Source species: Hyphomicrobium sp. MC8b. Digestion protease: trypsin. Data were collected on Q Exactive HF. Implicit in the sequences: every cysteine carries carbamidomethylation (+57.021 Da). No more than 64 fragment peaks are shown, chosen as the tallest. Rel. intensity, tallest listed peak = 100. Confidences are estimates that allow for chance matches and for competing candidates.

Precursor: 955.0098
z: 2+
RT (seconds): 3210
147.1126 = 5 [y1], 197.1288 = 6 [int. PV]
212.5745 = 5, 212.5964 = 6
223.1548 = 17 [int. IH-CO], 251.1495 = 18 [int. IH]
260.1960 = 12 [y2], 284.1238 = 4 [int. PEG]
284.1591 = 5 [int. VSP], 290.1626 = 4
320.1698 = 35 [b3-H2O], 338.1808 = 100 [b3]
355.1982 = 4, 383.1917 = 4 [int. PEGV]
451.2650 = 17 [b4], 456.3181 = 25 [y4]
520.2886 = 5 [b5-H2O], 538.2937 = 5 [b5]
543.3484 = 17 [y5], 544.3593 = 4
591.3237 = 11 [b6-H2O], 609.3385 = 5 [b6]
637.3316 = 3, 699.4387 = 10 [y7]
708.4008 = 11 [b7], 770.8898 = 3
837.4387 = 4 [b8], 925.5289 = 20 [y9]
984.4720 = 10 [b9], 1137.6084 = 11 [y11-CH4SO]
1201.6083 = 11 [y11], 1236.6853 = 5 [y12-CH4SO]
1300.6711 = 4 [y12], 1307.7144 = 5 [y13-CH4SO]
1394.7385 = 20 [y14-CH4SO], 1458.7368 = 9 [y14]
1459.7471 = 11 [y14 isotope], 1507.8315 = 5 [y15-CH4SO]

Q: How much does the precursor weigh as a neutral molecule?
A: The neutral mass is 1908.005 Da, from (m/z − 1.00728) × 2.

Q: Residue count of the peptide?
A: 18 amino acid residues.

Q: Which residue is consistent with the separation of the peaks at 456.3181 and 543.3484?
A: The spacing comes out at 87.0303. That corresponds to serine (S), residue mass 87.0320.

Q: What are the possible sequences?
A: SIHISAVT[+27.9949]M[+15.9949]PEGVSPVIK
Certainty: good, 90%

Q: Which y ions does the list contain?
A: y1, y2, y4, y5, y7, y9, y11, y12 and y14.

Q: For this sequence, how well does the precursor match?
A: The calculated m/z equals 955.0086; accordingly, the error equals +1.3 ppm.

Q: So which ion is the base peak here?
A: m/z 338.1808 is identified as b3, representing the first 3 residues (SIH), charge 1+.

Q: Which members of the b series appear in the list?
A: b3, b4, b5, b6, b7, b8 and b9.